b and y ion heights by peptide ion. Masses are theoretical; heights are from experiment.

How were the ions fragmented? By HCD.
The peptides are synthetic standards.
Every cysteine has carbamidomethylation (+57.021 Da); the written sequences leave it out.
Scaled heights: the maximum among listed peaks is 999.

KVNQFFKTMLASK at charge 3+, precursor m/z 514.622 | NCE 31
147.113 (I=200) = y1
234.145 (I=220) = y2
305.182 (I=150) = y3
325.681 (I=30) = y6 2+
342.214 (I=70) = b3
389.728 (I=130) = y7 2+
418.266 (I=180) = y4
463.262 (I=80) = y8 2+
470.272 (I=80) = b4
497.279 (I=40) = b8 2+
536.797 (I=200) = y9 2+
549.307 (I=220) = y5
600.826 (I=539) = y10 2+
617.341 (I=100) = b5
619.342 (I=20) = b10 2+
650.354 (I=999) = y6
654.860 (I=20) = b11 2+
707.382 (I=110) = y12 2+
764.409 (I=80) = b6
778.449 (I=210) = y7
925.518 (I=90) = y8
1072.586 (I=90) = y9
1200.645 (I=30) = y10

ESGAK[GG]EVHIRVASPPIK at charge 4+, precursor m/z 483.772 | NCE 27
147.113 (I=609) = y1
217.082 (I=100) = b2
227.655 (I=30) = y4 2+
260.197 (I=40) = y2
271.171 (I=10) = y5 2+
357.250 (I=60) = y3
373.233 (I=200) = y10 3+
406.256 (I=430) = y11 3+
434.274 (I=80) = y8 2+
449.270 (I=90) = y12 3+
454.302 (I=100) = y4
464.585 (I=20) = b12 3+
490.816 (I=420) = y9 2+
493.595 (I=30) = b13 3+
529.982 (I=509) = y13 3+
541.334 (I=40) = y5
553.662 (I=500) = y14 3+
559.346 (I=829) = y10 2+
572.669 (I=999) = y15 3+
595.992 (I=50) = b16 3+
601.679 (I=769) = y16 3+
608.880 (I=250) = y11 2+
612.372 (I=20) = y6
673.401 (I=300) = y12 2+
739.889 (I=60) = b13 2+
794.470 (I=50) = y13 2+

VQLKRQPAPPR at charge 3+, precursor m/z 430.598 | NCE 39
175.119 (I=280) = y1
228.134 (I=190) = b2
269.161 (I=20) = y5 2+
272.172 (I=90) = y2
369.224 (I=529) = y3
377.240 (I=10) = b6 2+
411.241 (I=120) = y7 2+
440.262 (I=100) = y4
475.288 (I=360) = y8 2+
531.830 (I=999) = y9 2+
537.314 (I=460) = y5
595.859 (I=569) = y10 2+
625.414 (I=10) = b5
665.373 (I=140) = y6
753.473 (I=10) = b6

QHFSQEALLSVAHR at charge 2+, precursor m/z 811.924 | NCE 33
175.119 (I=420) = y1
266.125 (I=478) = b2
312.178 (I=145) = y2
383.215 (I=275) = y3
413.193 (I=348) = b3
482.283 (I=116) = y4
500.225 (I=116) = b4
569.315 (I=463) = y5
628.284 (I=29) = b5
679.365 (I=72) = y12 2+
682.399 (I=405) = y6
747.894 (I=203) = y13 2+
757.326 (I=43) = b6
795.484 (I=275) = y7
828.363 (I=29) = b7
866.521 (I=565) = y8
941.448 (I=29) = b8
995.563 (I=521) = y9
1054.532 (I=29) = b9
1123.622 (I=319) = y10
1210.654 (I=999) = y11
1357.722 (I=927) = y12

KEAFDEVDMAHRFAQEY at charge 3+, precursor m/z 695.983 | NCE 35
182.081 (I=999) = y1
258.145 (I=216) = b2
329.182 (I=176) = b3
439.182 (I=39) = y3
475.728 (I=39) = y7 2+
476.250 (I=137) = b4
576.766 (I=39) = y9 2+
591.277 (I=255) = b5
637.280 (I=20) = b11 2+
715.330 (I=157) = b12 2+
720.320 (I=333) = b6
788.864 (I=59) = b13 2+
805.849 (I=39) = y13 2+
813.389 (I=372) = y6
819.388 (I=59) = b7
824.383 (I=157) = b14 2+
879.383 (I=59) = y14 2+
888.412 (I=98) = b15 2+
934.415 (I=392) = b8
950.448 (I=549) = y7
979.423 (I=39) = y16 2+
1021.485 (I=353) = y8
1136.493 (I=59) = b10
1152.526 (I=255) = y9
1267.552 (I=274) = y10
1366.621 (I=59) = y11

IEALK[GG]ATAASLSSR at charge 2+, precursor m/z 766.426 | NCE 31
175.119 (I=30) = y1
243.134 (I=210) = b2
262.151 (I=30) = y2
314.171 (I=410) = b3
349.183 (I=70) = y3
427.255 (I=190) = b4
462.267 (I=40) = y4
549.299 (I=140) = y5
553.302 (I=170) = y10 2+
609.844 (I=150) = y11 2+
620.336 (I=190) = y6
645.362 (I=130) = y12 2+
669.393 (I=100) = b5
691.373 (I=220) = y7
709.884 (I=70) = y13 2+
740.430 (I=40) = b6
792.421 (I=519) = y8
841.478 (I=20) = b7
863.458 (I=999) = y9
912.515 (I=20) = b8
983.552 (I=10) = b9
1070.584 (I=10) = b10
1105.596 (I=370) = y10
1218.680 (I=80) = y11
1289.717 (I=100) = y12

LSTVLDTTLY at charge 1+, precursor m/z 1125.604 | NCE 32
201.123 (I=382) = b2
295.165 (I=135) = y2
302.171 (I=348) = b3
401.239 (I=999) = b4
514.324 (I=370) = b5
629.350 (I=348) = b6
725.372 (I=34) = y6
730.398 (I=191) = b7
831.446 (I=90) = b8
944.530 (I=34) = b9

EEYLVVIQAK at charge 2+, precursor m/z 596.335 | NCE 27
147.113 (I=30) = y1
218.150 (I=70) = y2
259.092 (I=330) = b2
346.208 (I=140) = y3
385.760 (I=20) = y7 2+
422.156 (I=210) = b3
459.293 (I=350) = y4
467.292 (I=40) = y8 2+
535.240 (I=80) = b4
558.361 (I=999) = y5
634.308 (I=50) = b5
657.429 (I=999) = y6
733.377 (I=20) = b6
770.513 (I=420) = y7
933.577 (I=370) = y8

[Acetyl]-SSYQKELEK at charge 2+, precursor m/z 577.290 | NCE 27
147.113 (I=659) = y1
217.082 (I=20) = b2
276.155 (I=270) = y2
380.145 (I=190) = b3
387.721 (I=40) = y6 2+
389.239 (I=280) = y3
439.716 (I=20) = b7 2+
469.253 (I=370) = y7 2+
508.204 (I=70) = b4
512.769 (I=999) = y8 2+
518.282 (I=230) = y4
636.299 (I=30) = b5
646.377 (I=360) = y5
765.341 (I=210) = b6
774.436 (I=310) = y6
878.425 (I=190) = b7
937.499 (I=100) = y7
1007.468 (I=140) = b8
1024.531 (I=80) = y8

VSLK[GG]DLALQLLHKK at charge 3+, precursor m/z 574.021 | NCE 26
147.113 (I=50) = y1
187.108 (I=170) = b2
275.208 (I=40) = y2
383.750 (I=30) = y6 2+
412.267 (I=60) = y3
421.243 (I=40) = b7 2+
440.292 (I=100) = y7 2+
525.351 (I=90) = y4
532.353 (I=50) = y9 2+
541.814 (I=50) = b9 2+
589.866 (I=160) = y10 2+
598.356 (I=50) = b10 2+
638.435 (I=160) = y5
657.357 (I=50) = b5
710.935 (I=340) = y11 2+
723.427 (I=50) = b12 2+
766.493 (I=140) = y6
767.477 (I=759) = y12 2+
770.441 (I=40) = b6
787.475 (I=80) = b13 2+
810.993 (I=999) = y13 2+
841.478 (I=150) = b7
879.577 (I=70) = y7
954.562 (I=70) = b8

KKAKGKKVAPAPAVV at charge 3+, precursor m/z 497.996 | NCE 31
118.086 (I=130) = y1
129.102 (I=240) = b2 2+
217.155 (I=120) = y2
257.197 (I=30) = b2
328.234 (I=20) = b3
385.245 (I=30) = y4
456.329 (I=30) = b4
470.327 (I=10) = b9 2+
518.853 (I=30) = b10 2+
554.372 (I=300) = b11 2+
602.898 (I=40) = b12 2+
638.417 (I=999) = b13 2+
641.446 (I=30) = b6
682.443 (I=10) = y14 2+
687.951 (I=410) = b14 2+
939.646 (I=10) = b9
1107.736 (I=20) = b11

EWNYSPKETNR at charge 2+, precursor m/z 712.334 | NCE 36
175.119 (I=120) = y1
289.162 (I=50) = y2
316.129 (I=190) = b2
324.177 (I=30) = y5 2+
372.704 (I=150) = y6 2+
390.210 (I=180) = y3
416.220 (I=80) = y7 2+
430.172 (I=140) = b3
497.751 (I=10) = y8 2+
519.252 (I=170) = y4
554.773 (I=90) = y9 2+
647.347 (I=90) = y5
647.812 (I=30) = y10 2+
744.400 (I=999) = y6
831.432 (I=699) = y7
994.495 (I=360) = y8
1108.538 (I=420) = y9

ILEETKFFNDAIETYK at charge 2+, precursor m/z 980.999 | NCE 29
147.113 (I=280) = y1
227.175 (I=549) = b2
310.176 (I=490) = y2
356.218 (I=290) = b3
411.224 (I=549) = y3
485.261 (I=210) = b4
540.266 (I=599) = y4
586.308 (I=200) = b5
619.309 (I=110) = b10 2+
653.350 (I=180) = y5
654.827 (I=120) = b11 2+
688.348 (I=140) = y11 2+
711.369 (I=30) = b12 2+
714.403 (I=160) = b6
724.388 (I=370) = y6
738.872 (I=180) = y12 2+
803.393 (I=140) = y13 2+
826.414 (I=30) = b14 2+
839.415 (I=170) = y7
861.472 (I=300) = b7
867.915 (I=400) = y14 2+
924.457 (I=270) = y15 2+
953.457 (I=390) = y8
1008.540 (I=140) = b8
1100.526 (I=629) = y9
1122.583 (I=40) = b9
1237.610 (I=120) = b10
1247.594 (I=999) = y10
1308.647 (I=170) = b11
1375.689 (I=330) = y11
1421.731 (I=80) = b12
1476.737 (I=210) = y12
1550.774 (I=90) = b13
1605.780 (I=120) = y13
1651.821 (I=30) = b14
1734.822 (I=130) = y14

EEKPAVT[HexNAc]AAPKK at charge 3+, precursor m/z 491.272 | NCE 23
147.113 (I=480) = y1
257.671 (I=50) = y5 2+
259.092 (I=270) = b2
372.261 (I=999) = y3
387.187 (I=430) = b3
443.298 (I=380) = y4
514.335 (I=360) = y5
555.277 (I=70) = b5
654.346 (I=290) = b6